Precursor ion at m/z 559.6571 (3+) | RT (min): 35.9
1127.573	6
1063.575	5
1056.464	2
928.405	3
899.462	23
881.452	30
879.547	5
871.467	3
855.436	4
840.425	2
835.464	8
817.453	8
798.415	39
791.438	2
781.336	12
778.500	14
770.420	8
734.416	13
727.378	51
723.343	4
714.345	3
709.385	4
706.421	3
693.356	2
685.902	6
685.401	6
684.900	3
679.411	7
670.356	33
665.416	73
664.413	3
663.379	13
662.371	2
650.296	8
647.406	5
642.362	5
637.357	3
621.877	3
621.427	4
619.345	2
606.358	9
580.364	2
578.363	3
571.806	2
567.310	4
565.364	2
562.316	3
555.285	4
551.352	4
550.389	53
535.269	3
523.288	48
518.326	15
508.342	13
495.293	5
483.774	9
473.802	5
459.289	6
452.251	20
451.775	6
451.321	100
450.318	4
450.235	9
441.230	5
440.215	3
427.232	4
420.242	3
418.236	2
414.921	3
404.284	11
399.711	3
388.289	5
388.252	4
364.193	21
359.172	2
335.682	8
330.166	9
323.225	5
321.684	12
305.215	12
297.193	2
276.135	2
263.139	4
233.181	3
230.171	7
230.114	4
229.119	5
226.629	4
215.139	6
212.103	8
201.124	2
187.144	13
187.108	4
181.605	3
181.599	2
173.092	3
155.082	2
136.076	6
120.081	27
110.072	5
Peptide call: [+304.2071]-M[+15.9949]AFGATLDVK[+304.2071] (prob. 0.99)
Chemical formula: C63[13C]14H127N13[15N]4O21S; Matched intensity: 68%; Species: Mus musculus; Precursor neutral mass: 1675.949 Da
Matched peaks:
ion	m/z
y(1)	451.321
y(3)	665.416
y(2)	550.389
b(4)	727.378
b(2)	523.288
b(5)	798.415
b(3)	670.356
b(6)-H2O	881.452
immonium F	120.081
b(6)	899.462
b(1)	452.251
y(4)	778.500
internal-TL-CO	187.144
b(4)-CH4SO	663.379
b(5)-CH4SO	734.416
intact tag	305.215
b(3)-CH4SO	606.358
internal-TLD	330.166
internal-GAT-H2O	212.103
b(6)-CH4SO	835.464
a(5)	770.420
b(2)-CH4SO	459.289
b(8)	1127.573
internal-TL	215.139
y(3)-H2O	647.406
a(3)	642.362
b(8)-CH4SO	1063.575
y(5)	879.547
a(2)	495.293
internal-LD	229.119
internal-GAT	230.114
internal-AT	173.092
a(6)	871.467
internal-AT-H2O	155.082
internal-AFG	276.135
internal-LD-CO	201.124

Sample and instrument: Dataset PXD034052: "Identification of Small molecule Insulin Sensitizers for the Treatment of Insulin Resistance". The analysed material came from Mus musculus. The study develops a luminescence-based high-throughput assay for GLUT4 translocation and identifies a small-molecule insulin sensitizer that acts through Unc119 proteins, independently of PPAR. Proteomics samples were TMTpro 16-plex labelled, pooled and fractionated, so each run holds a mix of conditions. The sample: multiplex: pooled TMTpro-16plex channels of mixed experimental conditions. For digestion, trypsin was used. Measured on Orbitrap Eclipse (HCD).